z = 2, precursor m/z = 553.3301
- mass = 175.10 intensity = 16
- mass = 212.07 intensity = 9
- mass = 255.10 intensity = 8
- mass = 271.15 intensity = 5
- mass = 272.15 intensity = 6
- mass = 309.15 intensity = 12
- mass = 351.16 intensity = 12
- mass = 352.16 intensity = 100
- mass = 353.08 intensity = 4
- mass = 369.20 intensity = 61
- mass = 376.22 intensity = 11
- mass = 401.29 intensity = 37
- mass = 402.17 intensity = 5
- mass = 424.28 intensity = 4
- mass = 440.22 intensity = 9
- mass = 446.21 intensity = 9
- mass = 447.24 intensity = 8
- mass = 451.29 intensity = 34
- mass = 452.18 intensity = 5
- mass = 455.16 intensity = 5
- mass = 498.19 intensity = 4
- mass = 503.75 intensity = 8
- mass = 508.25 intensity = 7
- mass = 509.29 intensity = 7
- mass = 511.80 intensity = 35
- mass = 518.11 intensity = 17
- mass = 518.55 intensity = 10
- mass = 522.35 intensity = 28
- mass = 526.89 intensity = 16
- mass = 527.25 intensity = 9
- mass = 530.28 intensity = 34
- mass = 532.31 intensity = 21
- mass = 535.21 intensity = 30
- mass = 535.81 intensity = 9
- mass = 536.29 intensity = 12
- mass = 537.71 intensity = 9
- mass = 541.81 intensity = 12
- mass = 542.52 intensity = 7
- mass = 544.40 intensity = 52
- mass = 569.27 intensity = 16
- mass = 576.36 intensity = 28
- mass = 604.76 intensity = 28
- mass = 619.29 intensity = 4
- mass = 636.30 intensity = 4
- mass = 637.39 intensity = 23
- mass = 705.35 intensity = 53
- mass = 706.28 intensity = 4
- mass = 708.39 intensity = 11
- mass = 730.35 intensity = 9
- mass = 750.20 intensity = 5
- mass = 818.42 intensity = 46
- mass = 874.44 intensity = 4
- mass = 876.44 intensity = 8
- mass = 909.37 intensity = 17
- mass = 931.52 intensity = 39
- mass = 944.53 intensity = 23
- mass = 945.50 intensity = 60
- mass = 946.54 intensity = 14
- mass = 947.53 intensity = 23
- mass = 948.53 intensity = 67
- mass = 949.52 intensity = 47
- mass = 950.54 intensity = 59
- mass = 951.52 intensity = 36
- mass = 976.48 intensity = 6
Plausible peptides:
  [TMTpro]-AAEELIR (80%)
  [TMTpro]-AAEELLR (20%)
Annotated peaks (best match): b4 705.35; p-H2O++ 544.40; b5 818.42; b6 931.52; y3 401.29; y4 530.28; b3 576.36; y1 175.10; b1 376.22; y6 730.35; b2 447.24; y2-NH3 271.15; y3 isotope 402.17; b4 isotope 706.28

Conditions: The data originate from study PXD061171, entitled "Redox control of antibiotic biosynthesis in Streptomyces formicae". The analysed material came from Streptomyces formicae. The protease used was trypsin. Peptides were fragmented with CID and the spectra were recorded on Orbitrap Eclipse. Fragments were measured at unit resolution, so match them within 0.5 m/z.